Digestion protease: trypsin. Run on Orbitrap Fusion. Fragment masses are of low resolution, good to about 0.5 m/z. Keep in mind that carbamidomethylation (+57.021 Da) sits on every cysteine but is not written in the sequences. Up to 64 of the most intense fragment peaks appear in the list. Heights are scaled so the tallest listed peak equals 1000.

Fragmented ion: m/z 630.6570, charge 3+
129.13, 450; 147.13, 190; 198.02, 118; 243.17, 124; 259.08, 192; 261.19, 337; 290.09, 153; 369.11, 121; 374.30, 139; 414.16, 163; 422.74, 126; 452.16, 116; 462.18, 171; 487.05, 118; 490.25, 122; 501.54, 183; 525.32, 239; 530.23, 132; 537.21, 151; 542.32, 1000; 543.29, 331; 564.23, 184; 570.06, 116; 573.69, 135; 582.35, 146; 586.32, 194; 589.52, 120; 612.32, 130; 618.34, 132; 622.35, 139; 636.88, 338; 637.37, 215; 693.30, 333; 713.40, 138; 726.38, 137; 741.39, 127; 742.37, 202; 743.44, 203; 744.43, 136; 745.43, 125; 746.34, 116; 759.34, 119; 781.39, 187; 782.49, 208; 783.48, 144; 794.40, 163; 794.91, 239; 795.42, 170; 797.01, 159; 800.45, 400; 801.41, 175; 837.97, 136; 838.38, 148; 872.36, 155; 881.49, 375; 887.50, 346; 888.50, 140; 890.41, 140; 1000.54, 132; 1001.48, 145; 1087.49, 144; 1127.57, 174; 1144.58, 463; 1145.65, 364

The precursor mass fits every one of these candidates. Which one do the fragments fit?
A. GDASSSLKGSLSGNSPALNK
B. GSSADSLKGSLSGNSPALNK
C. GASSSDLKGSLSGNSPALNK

Candidate C. Matches (b and y ions) = 17 for A, 18 for B and 21 for C.

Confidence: 0.99
Matched peaks: b2 (129.13), y1 (147.13), y2-H2O (243.17), y2 (261.19), y3 (374.30), y5-NH3 (525.32), y16^3+ (530.23), y5 (542.32), y5 13C (543.29), y6-NH3 (612.32), b7 (618.34), b14-H2O^2+ (622.35), y13^2+ (636.88), y14^2+ (693.30), y7-NH3 (726.38), y7 (743.44), b17^2+ (759.34), y8-H2O (782.49), y16^2+ (794.91), y8 (800.45), y8 13C (801.41), y17^2+ (837.97), y18^2+ (881.49), y9 (887.50), y9 13C (888.50), b10 (890.41), y10 (1000.54), y11 (1087.49), y12-NH3 (1127.57), y12 (1144.58), y12 13C (1145.65)